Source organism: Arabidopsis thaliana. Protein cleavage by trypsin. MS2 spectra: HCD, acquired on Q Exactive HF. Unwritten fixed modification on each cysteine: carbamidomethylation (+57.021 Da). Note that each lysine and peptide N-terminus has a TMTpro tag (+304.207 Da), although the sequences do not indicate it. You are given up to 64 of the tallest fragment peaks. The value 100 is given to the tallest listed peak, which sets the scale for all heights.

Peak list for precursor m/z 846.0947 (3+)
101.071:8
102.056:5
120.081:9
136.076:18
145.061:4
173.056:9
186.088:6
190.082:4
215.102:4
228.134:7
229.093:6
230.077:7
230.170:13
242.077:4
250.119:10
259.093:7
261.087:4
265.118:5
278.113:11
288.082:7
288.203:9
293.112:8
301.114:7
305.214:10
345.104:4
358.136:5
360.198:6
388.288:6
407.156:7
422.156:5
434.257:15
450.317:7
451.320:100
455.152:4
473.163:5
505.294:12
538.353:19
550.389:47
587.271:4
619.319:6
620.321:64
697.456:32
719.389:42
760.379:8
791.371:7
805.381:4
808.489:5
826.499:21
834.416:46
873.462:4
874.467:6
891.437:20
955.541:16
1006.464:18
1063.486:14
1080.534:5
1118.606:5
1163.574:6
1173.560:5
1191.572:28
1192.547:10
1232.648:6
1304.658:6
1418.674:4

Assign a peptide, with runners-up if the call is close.
EADVDGDGQINYEEFVK (prob. 99%)

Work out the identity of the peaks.
y1 at 451.320 | b3 at 620.321 | y2 at 550.389 | b5 at 834.416 | b4 at 719.389 | y3 at 697.456 | y4 at 826.499 | b6 at 891.437 | b7 at 1006.464 | Imm-Y at 136.076 | y5 at 955.541 | b1 at 434.257 | b8 at 1063.486 | b2 at 505.294 | int. NY at 278.113 | int. NY-CO at 250.119 | intact tag at 305.214 | Imm-F at 120.081 | int. DG at 173.056 | int. YE at 293.112 | Imm-Q at 101.071 | int. NYE at 407.156 | int. GDG at 230.077 | int. EE at 259.093 | int. DGQ at 301.114 | int. IN at 228.134 | int. DGD at 288.082 | int. GQ at 186.088 | y7 at 1232.648 | Imm-E at 102.056 | y6 at 1118.606 | int. YEE at 422.156 | int. YE-CO at 265.118 | y4-H2O at 808.489 | int. GDGQ at 358.136 | int. DV at 215.102 | int. DG-CO at 145.061 | b11 at 1418.674 | int. DGDG at 345.104

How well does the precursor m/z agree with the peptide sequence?
We calculate m/z 846.0948, so the error is -0.1 ppm.